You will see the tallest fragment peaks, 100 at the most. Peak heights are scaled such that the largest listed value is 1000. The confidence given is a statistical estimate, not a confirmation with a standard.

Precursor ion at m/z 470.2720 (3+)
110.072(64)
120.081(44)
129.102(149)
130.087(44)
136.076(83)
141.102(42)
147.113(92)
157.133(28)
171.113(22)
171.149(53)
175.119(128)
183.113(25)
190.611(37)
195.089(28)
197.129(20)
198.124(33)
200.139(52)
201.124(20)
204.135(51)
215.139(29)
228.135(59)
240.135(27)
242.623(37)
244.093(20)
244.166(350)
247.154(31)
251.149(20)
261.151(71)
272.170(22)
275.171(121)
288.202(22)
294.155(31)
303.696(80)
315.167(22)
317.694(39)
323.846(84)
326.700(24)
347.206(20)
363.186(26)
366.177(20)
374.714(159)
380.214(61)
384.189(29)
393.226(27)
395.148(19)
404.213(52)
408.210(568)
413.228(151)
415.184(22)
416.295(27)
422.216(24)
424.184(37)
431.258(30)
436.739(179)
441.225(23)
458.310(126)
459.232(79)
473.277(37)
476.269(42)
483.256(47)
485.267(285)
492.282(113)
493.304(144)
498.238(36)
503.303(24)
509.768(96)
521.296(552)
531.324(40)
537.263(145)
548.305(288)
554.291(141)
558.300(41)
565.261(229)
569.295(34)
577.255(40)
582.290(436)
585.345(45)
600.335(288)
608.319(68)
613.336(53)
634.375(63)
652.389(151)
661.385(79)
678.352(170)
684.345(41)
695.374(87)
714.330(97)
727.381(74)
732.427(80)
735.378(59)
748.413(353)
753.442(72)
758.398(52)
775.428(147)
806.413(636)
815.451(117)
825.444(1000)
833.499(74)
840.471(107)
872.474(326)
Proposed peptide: GRGHLINISSVAGK, 99%
Molecular formula: C60H105N21O18; Theoretical neutral mass: 1407.7946 Da; Bonds covered: 8 of 13; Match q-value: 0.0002; Measured neutral mass: 1407.794 Da; Stretches of unproven order: G1-H4, S9-V11
Peak annotations:
* 110.07 = imm(H)
* 129.10 = y1-H2O
* 130.09 = y1-NH3
* 147.11 = y1
* 204.14 = y2
* 228.14 = int(VAG)
* 261.15 = b5 2+
* 275.17 = y3
* 315.17 = int(NIS)
* 317.69 = b6 2+
* 374.71 = b7 2+
* 380.21 = a4
* 408.21 = b4
* 431.26 = b8 2+
* 509.77 = b10-NH3 2+
* 521.30 = b5
* 548.31 = y6
* 634.38 = b6
* 661.39 = y7
* 748.41 = b7
* 758.40 = y8-NH3
* 775.43 = y8

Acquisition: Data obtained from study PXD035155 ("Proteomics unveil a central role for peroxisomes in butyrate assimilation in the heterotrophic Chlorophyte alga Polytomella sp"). The sample was sourced from Polytomella sp. SAG 198.80. Sample details: strain: SAG 198.80; material: cells; medium: HBP medium with butyrate (1 gC/L); time: exponential growth phase. Proteins were subjected to digestion with trypsin. Data acquired on Q Exactive HF.